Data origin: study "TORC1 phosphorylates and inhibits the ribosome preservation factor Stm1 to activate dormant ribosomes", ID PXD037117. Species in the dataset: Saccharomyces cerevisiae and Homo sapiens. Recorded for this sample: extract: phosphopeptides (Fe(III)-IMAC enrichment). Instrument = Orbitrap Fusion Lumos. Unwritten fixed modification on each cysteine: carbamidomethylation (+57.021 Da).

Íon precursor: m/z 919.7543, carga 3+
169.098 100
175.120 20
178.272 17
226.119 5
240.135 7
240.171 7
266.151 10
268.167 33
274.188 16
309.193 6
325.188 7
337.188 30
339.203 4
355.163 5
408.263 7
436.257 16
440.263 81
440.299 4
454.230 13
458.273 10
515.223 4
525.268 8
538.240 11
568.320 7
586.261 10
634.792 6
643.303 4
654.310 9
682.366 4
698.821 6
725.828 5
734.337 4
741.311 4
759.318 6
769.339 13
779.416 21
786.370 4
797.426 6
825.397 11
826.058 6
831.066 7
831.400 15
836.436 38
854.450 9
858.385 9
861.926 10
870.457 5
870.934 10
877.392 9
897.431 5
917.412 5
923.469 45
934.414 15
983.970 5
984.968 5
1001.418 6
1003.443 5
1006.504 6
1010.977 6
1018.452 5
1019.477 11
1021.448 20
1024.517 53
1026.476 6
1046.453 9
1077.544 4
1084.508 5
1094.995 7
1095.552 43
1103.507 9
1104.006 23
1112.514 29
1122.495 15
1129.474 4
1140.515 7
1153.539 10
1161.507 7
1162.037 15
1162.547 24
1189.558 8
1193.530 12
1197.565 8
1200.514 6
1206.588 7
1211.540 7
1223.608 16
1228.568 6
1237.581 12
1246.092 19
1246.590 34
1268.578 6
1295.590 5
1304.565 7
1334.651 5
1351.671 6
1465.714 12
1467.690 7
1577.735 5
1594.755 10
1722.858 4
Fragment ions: 169.098: b2 | 175.120: y1 | 226.119: internal-QP | 240.135: internal-APA | 266.151: b3 | 268.167: internal-PAV | 274.188: y2 | 309.193: a4 | 325.188: internal-PAVG | 337.188: b4 | 339.203: internal-APAV | 408.263: a5 | 436.257: b5 | 440.263: y4-98 | 454.230: internal-PAVGE | 525.268: internal-PAVGEA | 538.240: y4 | 568.320: y5-98 | 682.366: y6-98 | 779.416: y7-98 | 836.436: y8-98 | 861.926: y16-98^2+ | 877.392: y7 | 923.469: y9-98 | 934.414: y8 | 983.970: y18-98^2+ | 1003.443: y9-18 | 1019.477: y19-98^2+ | 1021.448: y9 | 1024.517: y10-98 | 1095.552: y11-98 | 1112.514: y21-98^2+ | 1122.495: y10 | 1161.507: y21^2+ | 1193.530: y11 | 1197.565: y23-98^2+ | 1223.608: y12-98 | 1246.092: y24-98^2+ | 1246.590: y24-98^2+ 13C | 1304.565: y12-17 | 1351.671: y13-98 | 1465.714: y14-98 | 1594.755: y15-98 | 1722.858: y16-98
Peptide: PAPAVGEAEDKENQQATSGPNQPS(ph)VR
Assignment confidence: high
Elemental formula: C110H178N35O46P
Calculated monoisotopic mass: 2756.2403 Da
Share of listed intensity explained: 66%
Order not fixed by the main ion series: P1-A2, G6-Q15, P20-Q22, P23-S24